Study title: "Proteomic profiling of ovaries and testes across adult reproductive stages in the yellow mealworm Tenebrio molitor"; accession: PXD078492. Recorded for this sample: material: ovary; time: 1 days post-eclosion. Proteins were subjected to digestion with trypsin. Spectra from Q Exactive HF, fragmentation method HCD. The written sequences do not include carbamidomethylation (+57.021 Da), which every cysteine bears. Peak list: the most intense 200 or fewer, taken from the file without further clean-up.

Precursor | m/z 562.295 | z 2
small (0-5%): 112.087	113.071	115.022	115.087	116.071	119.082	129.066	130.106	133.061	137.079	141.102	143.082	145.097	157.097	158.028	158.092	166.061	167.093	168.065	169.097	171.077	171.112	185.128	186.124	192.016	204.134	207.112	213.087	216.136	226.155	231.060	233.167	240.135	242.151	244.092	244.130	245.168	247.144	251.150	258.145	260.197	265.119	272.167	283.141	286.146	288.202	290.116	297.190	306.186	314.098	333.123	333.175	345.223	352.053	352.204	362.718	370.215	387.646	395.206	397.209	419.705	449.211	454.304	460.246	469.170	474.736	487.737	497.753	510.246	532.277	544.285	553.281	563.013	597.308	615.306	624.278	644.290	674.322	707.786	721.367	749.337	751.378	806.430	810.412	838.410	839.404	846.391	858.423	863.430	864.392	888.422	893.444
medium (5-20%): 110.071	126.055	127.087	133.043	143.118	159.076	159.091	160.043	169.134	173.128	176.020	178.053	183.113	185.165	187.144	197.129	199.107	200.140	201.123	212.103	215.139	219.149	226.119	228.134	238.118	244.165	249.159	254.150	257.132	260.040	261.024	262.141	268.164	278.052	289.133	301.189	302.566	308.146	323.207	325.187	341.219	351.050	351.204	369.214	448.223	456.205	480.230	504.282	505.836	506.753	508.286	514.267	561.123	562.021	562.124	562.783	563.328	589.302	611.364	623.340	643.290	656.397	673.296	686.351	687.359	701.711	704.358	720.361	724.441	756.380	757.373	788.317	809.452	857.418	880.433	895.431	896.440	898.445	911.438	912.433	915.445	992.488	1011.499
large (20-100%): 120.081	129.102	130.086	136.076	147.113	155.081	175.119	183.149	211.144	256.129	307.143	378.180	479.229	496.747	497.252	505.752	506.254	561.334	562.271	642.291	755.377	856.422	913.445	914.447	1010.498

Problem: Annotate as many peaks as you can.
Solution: 505.75 [y_9²⁺] | 913.45 [y_8] | 642.29 [y_5] | 129.10 [y_1-H2O] | 496.75 [y_9-H2O²⁺] | 136.08 [immonium Y] | 914.45 [y_8+i] | 155.08 [int. PG] | 307.14 [y_2] | 506.25 [y_9²⁺+i] | 147.11 [y_1] | 183.15 [a_2] | 479.23 [y_4] | 755.38 [y_6] | 1010.50 [y_9] | 256.13 [int. PGT] | 856.42 [y_7] | 378.18 [y_3] | 211.14 [b_2] | 497.25 [y_9-H2O²⁺+i] | 130.09 [y_1-NH3] | 643.29 [y_5+i] | 133.04 [immonium C(cam)] | 369.21 [b_4] | 895.43 [y_8-H2O] | 351.20 [b_4-H2O] | 341.22 [a_4] | 1011.50 [y_9+i] | 238.12 [int. PGT-H2O] | 756.38 [y_6+i] | 127.09 [int. PG-CO] | 215.14 [int. TI] | 506.75 [y_9²⁺+2i] | 197.13 [int. TI-H2O] | 857.42 [y_7+i] | 187.14 [int. TI-CO] | 289.13 [y_2-H2O] | 448.22 [y_8-H2O²⁺] | 915.45 [y_8+2i] | 480.23 [y_4+i] | 896.44 [y_8-H2O+i] | 159.08 [int. GT] | 308.15 [y_2+i] | 992.49 [y_9-H2O] | 268.16 [b_3] | 257.13 [int. PGT+i] | 497.75 [y_9-H2O²⁺+2i] | 290.12 [y_2-NH3] | 532.28 [int. PGTIY] | 644.29 [y_5+2i] | 858.42 [y_7+2i] | 624.28 [y_5-H2O] | 838.41 [y_7-H2O] | 370.22 [b_4+i] | 265.12 [int. YT] | 352.20 [b_4-H2O+i] | 419.71 [y_7-H2O²⁺] | 130.11 [y_1-H2O+i] | 137.08 [immonium Y+i] | 333.12 [int. TAC]

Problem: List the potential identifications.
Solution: {"LPGTIYTACK": "99%"}

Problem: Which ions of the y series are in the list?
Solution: y1, y2, y3, y4, y5, y6, y7, y8 and y9.

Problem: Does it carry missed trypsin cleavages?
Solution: No.